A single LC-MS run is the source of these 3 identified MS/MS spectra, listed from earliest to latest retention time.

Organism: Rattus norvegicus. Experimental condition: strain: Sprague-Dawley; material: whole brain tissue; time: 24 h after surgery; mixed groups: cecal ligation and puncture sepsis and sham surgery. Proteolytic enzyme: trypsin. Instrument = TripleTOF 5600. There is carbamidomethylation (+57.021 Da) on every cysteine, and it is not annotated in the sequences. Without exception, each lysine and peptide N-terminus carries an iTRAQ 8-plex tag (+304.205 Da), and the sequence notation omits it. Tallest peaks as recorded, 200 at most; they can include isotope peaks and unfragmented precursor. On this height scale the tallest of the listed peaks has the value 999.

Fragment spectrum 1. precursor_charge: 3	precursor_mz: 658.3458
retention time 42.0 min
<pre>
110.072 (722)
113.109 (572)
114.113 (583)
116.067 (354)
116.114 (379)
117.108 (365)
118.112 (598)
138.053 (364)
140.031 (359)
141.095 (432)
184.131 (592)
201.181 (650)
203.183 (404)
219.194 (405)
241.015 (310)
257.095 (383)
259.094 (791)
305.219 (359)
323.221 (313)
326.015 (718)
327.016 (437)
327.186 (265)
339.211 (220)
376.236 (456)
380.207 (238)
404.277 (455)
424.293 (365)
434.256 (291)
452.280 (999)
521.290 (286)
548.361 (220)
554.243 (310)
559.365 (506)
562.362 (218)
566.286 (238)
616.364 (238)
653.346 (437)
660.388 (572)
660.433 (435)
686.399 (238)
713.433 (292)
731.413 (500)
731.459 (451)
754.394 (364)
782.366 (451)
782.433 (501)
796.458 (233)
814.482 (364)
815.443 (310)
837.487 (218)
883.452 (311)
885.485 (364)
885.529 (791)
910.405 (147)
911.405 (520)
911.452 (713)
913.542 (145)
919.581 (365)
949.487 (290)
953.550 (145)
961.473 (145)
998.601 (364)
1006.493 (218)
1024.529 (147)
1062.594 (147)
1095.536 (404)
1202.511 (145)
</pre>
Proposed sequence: FSNEEIAM[Oxidation]ATVTALR
Confidence: 90%
Not ruled out: -
Precursor mass error: -4.4 ppm
Backbone bonds with an ion: 5 of 14
Annotated peaks: y5 (559.37), y10 (1062.59), b1 (452.28), b3 (653.35), b5 (911.45), b6 (1024.53), y7-18 (713.43), y8-64 (814.48), y10-64 (998.60), a1 (424.29), a5 (883.45), tag reporter (113.11), tag reporter (114.11), tag reporter (116.11), tag reporter (117.11), tag reporter (118.11)

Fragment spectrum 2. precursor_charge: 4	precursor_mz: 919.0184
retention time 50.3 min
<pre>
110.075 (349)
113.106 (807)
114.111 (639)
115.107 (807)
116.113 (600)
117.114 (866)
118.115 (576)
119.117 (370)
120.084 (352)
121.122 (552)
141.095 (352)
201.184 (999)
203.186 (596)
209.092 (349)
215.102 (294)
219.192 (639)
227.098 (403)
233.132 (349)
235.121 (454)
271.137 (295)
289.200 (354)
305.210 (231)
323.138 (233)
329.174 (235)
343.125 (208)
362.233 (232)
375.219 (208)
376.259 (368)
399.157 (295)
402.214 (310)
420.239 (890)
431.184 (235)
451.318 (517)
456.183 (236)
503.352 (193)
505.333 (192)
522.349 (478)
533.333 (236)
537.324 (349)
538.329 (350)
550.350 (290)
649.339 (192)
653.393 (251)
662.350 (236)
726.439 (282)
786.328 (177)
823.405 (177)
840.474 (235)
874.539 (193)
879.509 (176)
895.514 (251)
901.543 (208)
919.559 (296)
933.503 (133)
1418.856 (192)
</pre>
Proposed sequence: DLKPENLILDHRGYAELVDFGFAK
Confidence: 90%
Not ruled out: -
Precursor mass error: +0.0 ppm
Backbone bonds with an ion: 7 of 23
Organism: Rattus norvegicus
Annotated peaks: y1 (451.32), y2 (522.35), y4 (726.44), b1 (420.24), b2 (533.33), b6(2+) (653.39), b7 (1418.86), a2 (505.33), intact tag (305.21), tag reporter (113.11), tag reporter (114.11), tag reporter (115.11), tag reporter (116.11), tag reporter (117.11), tag reporter (118.12), tag reporter (119.12), tag reporter (121.12)

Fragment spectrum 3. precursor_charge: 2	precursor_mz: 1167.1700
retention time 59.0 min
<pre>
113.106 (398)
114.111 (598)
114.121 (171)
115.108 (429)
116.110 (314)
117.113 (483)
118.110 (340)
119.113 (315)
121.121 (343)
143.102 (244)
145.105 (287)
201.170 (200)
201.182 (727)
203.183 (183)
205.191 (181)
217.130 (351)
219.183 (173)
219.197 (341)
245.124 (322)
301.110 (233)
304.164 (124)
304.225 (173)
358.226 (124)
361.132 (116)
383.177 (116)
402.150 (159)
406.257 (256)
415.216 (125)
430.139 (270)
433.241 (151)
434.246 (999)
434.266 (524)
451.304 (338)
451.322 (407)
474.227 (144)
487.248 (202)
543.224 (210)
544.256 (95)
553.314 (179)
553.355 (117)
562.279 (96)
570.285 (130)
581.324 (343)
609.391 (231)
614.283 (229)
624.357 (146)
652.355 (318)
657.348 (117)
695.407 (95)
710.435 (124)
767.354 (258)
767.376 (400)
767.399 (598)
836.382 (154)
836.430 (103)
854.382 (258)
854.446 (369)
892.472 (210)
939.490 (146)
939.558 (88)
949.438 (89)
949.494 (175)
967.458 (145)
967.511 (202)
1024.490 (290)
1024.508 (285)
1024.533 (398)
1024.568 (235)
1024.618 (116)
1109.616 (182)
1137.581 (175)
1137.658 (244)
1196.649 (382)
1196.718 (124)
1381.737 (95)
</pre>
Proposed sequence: EFADSLGIPFLETSAK
Confidence: 99%
Not ruled out: -
Precursor mass error: +20.5 ppm
Backbone bonds with an ion: 8 of 15
Annotated peaks: y1 (451.32), y3 (609.39), y4 (710.44), b2 (581.32), b4 (767.40), b6 (967.51), b7 (1024.53), b10 (1381.74), b6-18 (949.49), a1 (406.26), tag reporter (113.11), tag reporter (114.11), tag reporter (114.12), tag reporter (115.11), tag reporter (116.11), tag reporter (117.11), tag reporter (118.11), tag reporter (119.11), tag reporter (121.12)